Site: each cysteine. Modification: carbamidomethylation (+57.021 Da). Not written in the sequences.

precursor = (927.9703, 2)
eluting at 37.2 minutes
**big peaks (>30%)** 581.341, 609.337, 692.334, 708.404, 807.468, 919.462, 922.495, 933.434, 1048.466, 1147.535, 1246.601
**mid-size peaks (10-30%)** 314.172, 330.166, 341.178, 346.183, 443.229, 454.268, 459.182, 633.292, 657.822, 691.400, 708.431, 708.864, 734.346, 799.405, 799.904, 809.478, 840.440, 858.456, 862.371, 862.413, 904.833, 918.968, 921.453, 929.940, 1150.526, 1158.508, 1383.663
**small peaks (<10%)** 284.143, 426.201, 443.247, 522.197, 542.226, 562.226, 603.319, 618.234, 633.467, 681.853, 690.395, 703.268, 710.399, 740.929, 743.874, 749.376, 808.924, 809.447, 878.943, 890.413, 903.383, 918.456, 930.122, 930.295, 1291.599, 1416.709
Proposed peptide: GSLTIHVVDAQTSAENGR
Match confidence: 0.99
Next best: none
Chemical formula: C76H127N25O29; Calculated monoisotopic mass: 1853.9232 Da; Mass error: +1.6 ppm; Share of listed intensity explained: 64%; Cleavages seen: 10 of 17; Residues whose order the peaks leave open: G1-L3, T4-I5, S13-E15, N16-R18
Peak labels: y3 (346.183); y6 (633.292); y7 (734.346); y8 (862.413); y9 (933.434); y10 (1048.466); y11 (1147.535); y12 (1246.601); y13 (1383.663); y13++ (692.334); y15++ (799.405); b6 (609.337); b7 (708.404); b8 (807.468); b9 (922.495); b4-H2O (341.178); b5-H2O (454.268); b7-H2O (690.395); b12-NH3++ (603.319); b14-H2O++ (681.853); a6 (581.341); prec-H2O++ (918.968); prec-NH3++ (919.462); int. VVD (314.172); y15++ iso1 (799.904)

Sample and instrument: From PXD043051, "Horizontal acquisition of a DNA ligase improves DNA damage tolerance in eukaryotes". Organism: Adineta vaga. The sample: material: whole animal soluble protein extract. The protease here was trypsin. The mass spectrometer was timsTOF Pro.